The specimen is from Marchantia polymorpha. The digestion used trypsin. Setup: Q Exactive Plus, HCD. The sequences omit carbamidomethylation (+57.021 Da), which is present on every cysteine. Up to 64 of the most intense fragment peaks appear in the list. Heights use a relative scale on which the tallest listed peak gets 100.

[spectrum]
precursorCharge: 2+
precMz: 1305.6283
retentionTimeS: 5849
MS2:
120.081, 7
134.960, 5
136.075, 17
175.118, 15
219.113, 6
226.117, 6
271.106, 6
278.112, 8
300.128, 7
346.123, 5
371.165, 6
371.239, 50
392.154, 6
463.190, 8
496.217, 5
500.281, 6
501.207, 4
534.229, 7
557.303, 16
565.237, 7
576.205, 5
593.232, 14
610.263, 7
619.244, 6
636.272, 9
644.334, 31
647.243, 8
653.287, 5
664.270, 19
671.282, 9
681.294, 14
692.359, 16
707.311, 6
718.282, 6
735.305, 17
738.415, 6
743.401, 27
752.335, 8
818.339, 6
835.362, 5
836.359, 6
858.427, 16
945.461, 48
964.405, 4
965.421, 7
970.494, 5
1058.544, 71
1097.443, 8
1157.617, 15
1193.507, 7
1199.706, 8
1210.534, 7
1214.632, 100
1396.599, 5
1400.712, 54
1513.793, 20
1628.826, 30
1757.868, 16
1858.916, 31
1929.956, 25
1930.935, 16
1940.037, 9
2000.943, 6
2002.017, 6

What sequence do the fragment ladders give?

The neutral mass calculated from the precursor m/z 1305.6283 and charge 2+ is 2609.242 Da.

y series, reading in from the C-terminus, initial value water plus a proton (19.018):
y1 175.118: +156.100 = R
y3 371.239: +196.121 = a gap (could be P + V, in either order)
y4 500.281: +129.042 = E
y5 557.303: +57.022 = G
y6 644.334: +87.031 = S
y7 743.401: +99.067 = V
y8 858.427: +115.026 = D
y9 945.461: +87.034 = S
y10 1058.544: +113.083 = L/I
y11 1157.617: +99.073 = V
y12 1214.632: +57.015 = G
y13 1400.712: +186.080 = W
y14 1513.793: +113.081 = L/I
y15 1628.826: +115.033 = D
y16 1757.868: +129.042 = E
y17 1858.916: +101.048 = T
y18 1929.956: +71.040 = A
End of the y ladder to MH+: 680.29 = an open gap

b ions read from the N-terminal end; the starting point is a proton (1.007):
b2 219.113: +218.106 = a gap (could be A + F, in either order)
b4 496.217: +277.104 = a gap (could be N + Y, in either order)
b5 610.263: +114.046 = N
b6 681.294: +71.031 = A
b7 752.335: +71.041 = A
b? 1097.443: +345.108 = an open gap
b? 1210.534: +113.091 = L/I
b? 1396.599: +186.065 = W

Reading, N- to C-terminus: <gap 218.106><gap 277.104>NAATEDLWGVLSDVSGE<gap 196.121>R (unresolved stretches are given as masses). Leu and Ile weigh the same, so both are written L.

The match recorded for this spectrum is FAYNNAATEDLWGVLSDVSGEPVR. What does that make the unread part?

The gap of 218.106 is FA, calculated 218.106.
The gap of 277.104 is YN, calculated 277.106.
The gap of 196.121 is PV, calculated 196.121.
Its calculated mass is 2609.240 Da, and the precursor gives 2609.242.

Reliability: 99%
Fragment ions: 120.081 [imm. F] | 136.075 [imm. Y] | 175.118 [y1] | 219.113 [b2] | 278.112 [int(YN)] | 300.128 [int(NNA)] | 346.123 [int(TED)] | 371.165 [int(NNAA)] | 371.239 [y3] | 392.154 [int(YNN)] | 463.190 [int(AYNN)] | 496.217 [b4] | 500.281 [y4] | 557.303 [y5] | 593.232 [b5-NH3] | 610.263 [b5] | 644.334 [y6] | 664.270 [b6-NH3] | 681.294 [b6] | 735.305 [b7-NH3] | 743.401 [y7] | 752.335 [b7] | 835.362 [b8-H2O] | 836.359 [b8-NH3] | 858.427 [y8] | 945.461 [y9] | 964.405 [b9-H2O] | 1058.544 [y10] | 1097.443 [b10] | 1157.617 [y11] | 1193.507 [b11-NH3] | 1210.534 [b11] | 1214.632 [y12] | 1396.599 [b12] | 1400.712 [y13] | 1513.793 [y14] | 1628.826 [y15] | 1757.868 [y16] | 1858.916 [y17] | 1929.956 [y18]